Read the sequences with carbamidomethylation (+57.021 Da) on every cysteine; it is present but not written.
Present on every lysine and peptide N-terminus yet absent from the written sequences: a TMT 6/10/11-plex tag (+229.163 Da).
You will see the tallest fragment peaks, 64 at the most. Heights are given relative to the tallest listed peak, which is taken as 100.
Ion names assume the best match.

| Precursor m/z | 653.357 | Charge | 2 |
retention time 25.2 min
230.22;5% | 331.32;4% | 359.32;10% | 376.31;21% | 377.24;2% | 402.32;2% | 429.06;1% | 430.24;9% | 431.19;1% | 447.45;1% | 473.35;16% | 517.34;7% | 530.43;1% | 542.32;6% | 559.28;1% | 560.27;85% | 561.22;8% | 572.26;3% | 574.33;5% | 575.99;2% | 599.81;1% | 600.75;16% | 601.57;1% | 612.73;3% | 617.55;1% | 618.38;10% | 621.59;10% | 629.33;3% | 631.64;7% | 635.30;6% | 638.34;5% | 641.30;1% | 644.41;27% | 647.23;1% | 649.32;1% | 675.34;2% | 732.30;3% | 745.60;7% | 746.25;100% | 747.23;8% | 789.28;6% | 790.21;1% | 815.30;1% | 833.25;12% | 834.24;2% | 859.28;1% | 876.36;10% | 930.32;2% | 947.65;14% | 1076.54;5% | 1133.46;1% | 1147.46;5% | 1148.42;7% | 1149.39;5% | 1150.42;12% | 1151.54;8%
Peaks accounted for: {"376.31": "y1 +K", "473.35": "y2 +P", "560.27": "y3 +S", "732.30": "y5 +GD", "789.28": "y6 +G", "876.36": "y7 +S", "947.65": "y8 +A", "359.32": "b1 +E", "430.24": "b2 +A", "517.34": "b3 +S", "574.33": "b4 +G", "746.25": "b6 +GD", "833.25": "b7 +S", "542.32": "y3-H2O", "331.32": "a1", "402.32": "a2", "644.41": "parent-H2O^2", "377.24": "y1 13C", "431.19": "b2 13C", "561.22": "y3 13C", "747.23": "b6 13C", "790.21": "y6 13C", "834.24": "b7 13C"}
Putative peptide: EASGGDSPK
P(correct): 0.99
Mods: only the fixed ones
Chemical formula: C49[13C]8H94N12[15N]2O20
Theoretical neutral mass: 1304.6978 Da
Backbone bonds with an ion: 7 of 8
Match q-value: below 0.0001
Neutral mass: 1304.699 Da

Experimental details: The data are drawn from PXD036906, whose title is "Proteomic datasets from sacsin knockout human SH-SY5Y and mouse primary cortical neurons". Sample organism: Mus musculus. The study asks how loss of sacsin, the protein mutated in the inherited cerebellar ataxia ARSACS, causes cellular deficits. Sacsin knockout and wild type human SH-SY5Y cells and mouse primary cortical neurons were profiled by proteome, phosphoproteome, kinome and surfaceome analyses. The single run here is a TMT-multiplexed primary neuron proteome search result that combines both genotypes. Digestion: trypsin. Fragmented using CID. Expect fragment mass errors of up to 0.5 m/z.